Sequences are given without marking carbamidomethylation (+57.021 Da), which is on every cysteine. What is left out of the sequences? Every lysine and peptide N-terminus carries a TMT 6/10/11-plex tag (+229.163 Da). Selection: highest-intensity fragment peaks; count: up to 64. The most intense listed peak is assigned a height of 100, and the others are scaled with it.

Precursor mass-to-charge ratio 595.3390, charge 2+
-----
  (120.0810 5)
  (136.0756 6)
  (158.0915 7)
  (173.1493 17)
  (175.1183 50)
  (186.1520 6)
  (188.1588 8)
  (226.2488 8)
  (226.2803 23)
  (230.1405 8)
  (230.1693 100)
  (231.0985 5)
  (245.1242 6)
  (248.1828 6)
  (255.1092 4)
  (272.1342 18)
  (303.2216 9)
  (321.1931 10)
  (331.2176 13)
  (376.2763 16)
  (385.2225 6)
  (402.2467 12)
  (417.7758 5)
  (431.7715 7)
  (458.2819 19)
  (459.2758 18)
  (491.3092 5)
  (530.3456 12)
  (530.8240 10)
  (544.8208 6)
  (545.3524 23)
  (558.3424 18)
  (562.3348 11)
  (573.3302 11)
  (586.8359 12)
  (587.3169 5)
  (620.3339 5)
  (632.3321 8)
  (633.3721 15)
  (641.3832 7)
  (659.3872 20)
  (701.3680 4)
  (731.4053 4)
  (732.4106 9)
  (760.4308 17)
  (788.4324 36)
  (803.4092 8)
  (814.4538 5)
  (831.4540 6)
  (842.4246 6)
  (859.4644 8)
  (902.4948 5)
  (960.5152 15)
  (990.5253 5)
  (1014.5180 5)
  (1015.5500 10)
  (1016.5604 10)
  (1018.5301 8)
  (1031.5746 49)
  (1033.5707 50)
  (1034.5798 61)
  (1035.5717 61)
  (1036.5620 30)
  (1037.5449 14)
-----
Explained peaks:
m/z 175.1183: y1
m/z 402.2467: y3
m/z 632.3321: y5
m/z 731.4053: y6
m/z 859.4644: y7
m/z 331.2176: b1
m/z 459.2758: b2
m/z 558.3424: b3
m/z 659.3872: b4
m/z 788.4324: b5
m/z 1015.5500: b7
m/z 158.0915: y1-NH3
m/z 272.1342: y2-NH3
m/z 385.2225: y3-NH3
m/z 842.4246: y7-NH3
m/z 641.3832: b4-H2O
m/z 303.2216: a1
m/z 530.3456: a3
m/z 586.8359: precursor-NH3^2
m/z 230.1693: intact tag
m/z 1016.5604: b7 M+1
Proposed peptides:
1. TQVTELNR (very strong)
Modifications: only the fixed ones; Chemical formula: C47[13C]4H89N14[15N]O17; Calculated mass: 1188.6665 Da; Precursor mass error: -2.6 ppm; Bond coverage: 6 of 7; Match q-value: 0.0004; Protein: Envoplakin (EVPL, Q92817); Neutral mass: 1188.663 Da; Order not shown by the fragments: L6-N7

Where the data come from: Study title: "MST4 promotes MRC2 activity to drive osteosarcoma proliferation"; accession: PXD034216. The sample originates from Homo sapiens. Experimental condition: strain: SaOS-2; material: osteosarcoma cells; tmt mix: MST4 overexpression and empty vector control, three replicates each. Digested with trypsin. Instrument and fragmentation method: Orbitrap Fusion, HCD.